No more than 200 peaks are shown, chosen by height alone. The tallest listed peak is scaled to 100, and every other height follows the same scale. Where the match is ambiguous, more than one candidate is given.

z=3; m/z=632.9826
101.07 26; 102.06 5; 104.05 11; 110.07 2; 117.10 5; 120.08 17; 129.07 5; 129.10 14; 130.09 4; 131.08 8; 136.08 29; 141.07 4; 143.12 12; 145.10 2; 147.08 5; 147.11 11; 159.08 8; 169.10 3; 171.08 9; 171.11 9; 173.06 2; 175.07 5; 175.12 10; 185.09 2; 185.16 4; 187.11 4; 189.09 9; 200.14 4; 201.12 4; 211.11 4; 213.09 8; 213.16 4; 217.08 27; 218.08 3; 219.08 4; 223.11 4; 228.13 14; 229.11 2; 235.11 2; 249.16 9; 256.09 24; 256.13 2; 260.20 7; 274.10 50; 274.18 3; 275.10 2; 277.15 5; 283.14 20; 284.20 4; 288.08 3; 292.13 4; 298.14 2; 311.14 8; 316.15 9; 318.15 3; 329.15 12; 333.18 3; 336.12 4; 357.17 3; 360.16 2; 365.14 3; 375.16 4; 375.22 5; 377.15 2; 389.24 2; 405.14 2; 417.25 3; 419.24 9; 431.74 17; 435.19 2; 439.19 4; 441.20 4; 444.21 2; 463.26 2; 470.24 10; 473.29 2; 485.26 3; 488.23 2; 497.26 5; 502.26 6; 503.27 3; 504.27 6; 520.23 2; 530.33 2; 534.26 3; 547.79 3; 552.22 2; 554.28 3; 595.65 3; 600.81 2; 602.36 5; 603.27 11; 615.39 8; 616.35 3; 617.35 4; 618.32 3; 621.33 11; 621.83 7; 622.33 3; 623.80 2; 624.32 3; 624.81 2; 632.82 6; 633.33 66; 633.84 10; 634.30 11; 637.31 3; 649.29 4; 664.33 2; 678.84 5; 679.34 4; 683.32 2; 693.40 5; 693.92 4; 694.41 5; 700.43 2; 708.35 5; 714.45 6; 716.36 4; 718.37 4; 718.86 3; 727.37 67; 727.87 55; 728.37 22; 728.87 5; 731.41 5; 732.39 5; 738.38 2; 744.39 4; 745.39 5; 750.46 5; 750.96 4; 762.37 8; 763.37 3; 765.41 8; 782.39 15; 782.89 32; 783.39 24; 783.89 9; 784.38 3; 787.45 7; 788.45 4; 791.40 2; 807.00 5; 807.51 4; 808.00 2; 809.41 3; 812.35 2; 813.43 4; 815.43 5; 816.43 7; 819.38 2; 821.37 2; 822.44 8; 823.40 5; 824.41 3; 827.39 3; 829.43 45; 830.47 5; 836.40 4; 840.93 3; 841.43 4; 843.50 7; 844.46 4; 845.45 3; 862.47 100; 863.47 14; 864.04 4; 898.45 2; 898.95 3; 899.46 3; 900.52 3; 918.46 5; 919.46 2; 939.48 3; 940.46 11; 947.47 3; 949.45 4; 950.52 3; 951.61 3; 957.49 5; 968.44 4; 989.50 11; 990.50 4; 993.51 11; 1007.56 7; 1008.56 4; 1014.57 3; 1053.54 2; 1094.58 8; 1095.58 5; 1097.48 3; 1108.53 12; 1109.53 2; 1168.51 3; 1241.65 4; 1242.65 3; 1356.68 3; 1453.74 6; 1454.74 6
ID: TDVQPDFSGKEYLLER (99%)
Modifications: none
Elemental formula: C84H129N21O29
Theoretical neutral mass: 1895.9265 Da
Precursor error: -0.3 ppm
Explained intensity: 33%
Bonds covered: 14 of 15
Protein match: Thiamine-monophosphate kinase (thiL, A0A412XRZ4)
Location: 191-206
Protein's organism: Bacteroides intestinalis
Order not shown by the fragments: L14-E15
Ions assigned:
101.07,imm(Q)
102.06,imm(E)
120.08,imm(F)
136.08,imm(Y)
175.12,y1
189.09,a2
217.08,b2
218.08,b2 M+1
292.13,internal FSG
298.14,b3-H2O
316.15,b3
360.16,internal PDF
417.25,y3
444.21,b4
504.27,y8 2+
530.33,y4
547.79,y9 2+
621.33,y10 2+
621.83,y10 2+ M+1
622.33,y10 2+ M+2
678.84,y11 2+
679.34,y11 2+ M+1
693.40,y5
718.37,y12-H2O 2+
727.37,y12 2+
727.87,y12 2+ M+1
728.37,y12 2+ M+2
728.87,y12 2+ M+3
782.39,y13-H2O 2+
782.89,y13-NH3 2+
783.39,y13-NH3 2+ M+1
783.89,y13-NH3 2+ M+2
791.40,y13 2+
822.44,y6
840.93,y14 2+
841.43,y14 2+ M+1
898.45,y15 2+
898.95,y15 2+ M+1
899.46,y15 2+ M+2
950.52,y7
1007.56,y8
1008.56,y8 M+1
1094.58,y9
1095.58,y9 M+1
1241.65,y10
1242.65,y10 M+1
1356.68,y11
1453.74,y12
1454.74,y12 M+1
Further peaks fit a co-eluting peptide: ASDMPYNIDLK (2+), giving y1 147.11, b2 159.08, y2 260.20, b3 274.10, y3 375.22, b4 405.14, y6 765.41, y7 862.47, y8 993.51, y9 1108.53

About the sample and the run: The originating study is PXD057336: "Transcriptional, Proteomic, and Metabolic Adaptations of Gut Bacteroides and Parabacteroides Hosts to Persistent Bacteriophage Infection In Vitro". Enzyme: trypsin. Spectra from Orbitrap Exploris 480, fragmentation method HCD.